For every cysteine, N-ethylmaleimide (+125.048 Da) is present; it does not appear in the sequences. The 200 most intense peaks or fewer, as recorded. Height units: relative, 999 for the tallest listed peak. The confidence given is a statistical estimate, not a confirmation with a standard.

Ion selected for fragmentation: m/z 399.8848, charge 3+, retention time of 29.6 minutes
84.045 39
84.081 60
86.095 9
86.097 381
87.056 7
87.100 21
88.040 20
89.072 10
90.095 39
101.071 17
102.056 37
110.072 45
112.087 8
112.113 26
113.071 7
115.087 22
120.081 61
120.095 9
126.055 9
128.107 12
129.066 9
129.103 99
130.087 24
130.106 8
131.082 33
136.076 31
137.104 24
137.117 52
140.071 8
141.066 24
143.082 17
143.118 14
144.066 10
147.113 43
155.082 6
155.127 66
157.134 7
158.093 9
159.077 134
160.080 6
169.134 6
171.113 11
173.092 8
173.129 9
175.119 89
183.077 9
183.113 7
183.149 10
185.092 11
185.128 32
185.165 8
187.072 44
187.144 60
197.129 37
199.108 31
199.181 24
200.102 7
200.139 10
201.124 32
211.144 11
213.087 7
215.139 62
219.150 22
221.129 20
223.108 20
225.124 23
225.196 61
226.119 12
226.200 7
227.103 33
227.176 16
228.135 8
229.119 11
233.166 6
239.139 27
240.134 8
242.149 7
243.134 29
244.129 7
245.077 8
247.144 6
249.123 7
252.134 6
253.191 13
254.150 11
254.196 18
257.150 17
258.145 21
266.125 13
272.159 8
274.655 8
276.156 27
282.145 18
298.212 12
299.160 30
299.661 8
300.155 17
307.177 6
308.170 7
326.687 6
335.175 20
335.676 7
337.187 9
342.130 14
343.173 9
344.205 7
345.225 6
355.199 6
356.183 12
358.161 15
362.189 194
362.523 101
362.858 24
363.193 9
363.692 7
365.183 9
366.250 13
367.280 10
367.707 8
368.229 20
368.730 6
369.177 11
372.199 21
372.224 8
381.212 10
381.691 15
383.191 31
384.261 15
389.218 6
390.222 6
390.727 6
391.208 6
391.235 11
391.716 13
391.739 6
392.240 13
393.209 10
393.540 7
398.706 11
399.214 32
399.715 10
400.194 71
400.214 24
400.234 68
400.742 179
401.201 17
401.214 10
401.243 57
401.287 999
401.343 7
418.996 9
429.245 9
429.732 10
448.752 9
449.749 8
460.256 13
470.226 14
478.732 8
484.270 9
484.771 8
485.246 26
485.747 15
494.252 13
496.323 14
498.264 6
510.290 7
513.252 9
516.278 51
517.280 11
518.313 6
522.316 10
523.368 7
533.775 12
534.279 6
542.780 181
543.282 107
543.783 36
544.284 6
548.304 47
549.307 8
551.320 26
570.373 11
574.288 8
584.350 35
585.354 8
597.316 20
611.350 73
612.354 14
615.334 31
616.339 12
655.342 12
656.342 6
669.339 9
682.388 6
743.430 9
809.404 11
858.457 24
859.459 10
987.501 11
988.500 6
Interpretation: IPEDKPLEEK
Estimated confidence: confident
Modifications: none; Formula: C53H88N12O19; Mass error: +3.1 ppm; Cleavages seen: 7 of 9; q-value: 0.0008; Protein match: Pre-mRNA-processing factor 17 (CDC40, Q9VD52); Order taken from the database: P6-E8
Peak labels: 147.113 y(1) +K; 276.156 y(2) +E; 615.334 y(5) +PLE; 308.170 y(5)^2; 743.430 y(6) +K; 858.457 y(7) +D; 429.732 y(7)^2; 987.501 y(8) +E; 494.252 y(8)^2; 542.780 y(9)^2 +P; 362.189 y(9)^3; 211.144 b(2) +IP; 129.103 y(1)-H2O; 130.087 y(1)-NH3; 258.145 y(2)-H2O; 485.246 y(8)-H2O^2; 533.775 y(9)-H2O^2; 183.149 a(2); 342.130 int PED; 470.226 int PEDK; 84.045 immonium E-H2O; 84.081 immonium K-NH3; 86.097 immonium L/I; 88.040 immonium D; 102.056 immonium E; 87.100 immonium L/I iso1; 130.106 y(1)-H2O iso1; 362.523 y(9)^3 iso1; 362.858 y(9)^3 iso2; 363.193 y(9)^3 iso3; 485.747 y(8)-H2O^2 iso1; 534.279 y(9)-H2O^2 iso1; 543.282 y(9)^2 iso1; 543.783 y(9)^2 iso2; 544.284 y(9)^2 iso3; 616.339 y(5) iso1; 859.459 y(7) iso1; 988.500 y(8) iso1

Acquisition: The sample was sourced from Drosophila melanogaster. Sample conditions: strain: S2R+; material: cells; silac mix: Hakai knockdown (heavy) vs lacZ control knockdown (light), forward. For digestion, trypsin was used. Acquired on Q Exactive Plus with HCD.